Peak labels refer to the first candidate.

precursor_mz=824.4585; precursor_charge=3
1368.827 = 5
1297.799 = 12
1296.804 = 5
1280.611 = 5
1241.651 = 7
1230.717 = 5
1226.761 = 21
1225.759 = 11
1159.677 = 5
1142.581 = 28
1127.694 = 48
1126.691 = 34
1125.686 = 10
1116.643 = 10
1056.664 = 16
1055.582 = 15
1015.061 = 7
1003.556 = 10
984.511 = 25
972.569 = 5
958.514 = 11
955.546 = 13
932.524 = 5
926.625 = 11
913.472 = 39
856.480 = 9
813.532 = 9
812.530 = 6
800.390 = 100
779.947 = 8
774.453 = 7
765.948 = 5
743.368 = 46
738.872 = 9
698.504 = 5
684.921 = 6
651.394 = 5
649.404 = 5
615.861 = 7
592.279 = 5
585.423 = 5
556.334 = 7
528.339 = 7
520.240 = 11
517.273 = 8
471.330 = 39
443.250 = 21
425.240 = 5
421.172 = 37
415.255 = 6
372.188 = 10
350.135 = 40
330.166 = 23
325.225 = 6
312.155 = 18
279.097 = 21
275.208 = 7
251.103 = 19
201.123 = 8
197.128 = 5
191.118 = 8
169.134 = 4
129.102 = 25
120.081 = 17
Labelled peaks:
- y5, 517.273
- y7 +PE, 743.368
- y7++, 372.188
- y8 +G, 800.390
- y9 +I, 913.472
- y10 +A, 984.511
- y12 +SA, 1142.581
- y13 +V, 1241.651
- y19++, 958.514
- y20++ +L, 1015.061
- b2 +LS, 201.123
- b3 +E, 330.166
- b4 +L, 443.250
- b5 +L, 556.334
- b8 +GKD, 856.480
- b9 +V, 955.546
- b11 +KF, 1230.717
- b11++, 615.861
- b15++, 779.947
- b3-H2O, 312.155
- b4-H2O, 425.240
- a4, 415.255
- a5, 528.339
- imm(F), 120.081
Leading candidate: LSELLGKDVKFVSAAIGPEAEAAR, probability 99%
Formula: C110H183N29O35
Calculated monoisotopic mass: 2470.3431 Da
Precursor mass error: +4.3 ppm
Explained intensity: 46%
Residues whose order the peaks leave open: L1-S2, G6-D8, K10-F11, S13-A14, P18-E19, A20-R24
Another precursor seems to contribute: DYAAVAELDIIPVKK (2+, m/z 822.97): y2 275.208, b2 279.097, b3 350.135, b4 421.172, y4 471.330, b5 520.240, y10 1125.686

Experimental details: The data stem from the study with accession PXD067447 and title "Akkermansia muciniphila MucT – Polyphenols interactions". Material from Akkermansia muciniphila ATCC BAA-835 was analysed. Sample details: strain: MucT (ATCC BAA-835); material: cells; medium: basal medium; treatment: vehicle control; time: 21 h. Digestion enzyme: trypsin. Spectra were recorded on Orbitrap Exploris 480 using HCD fragmentation.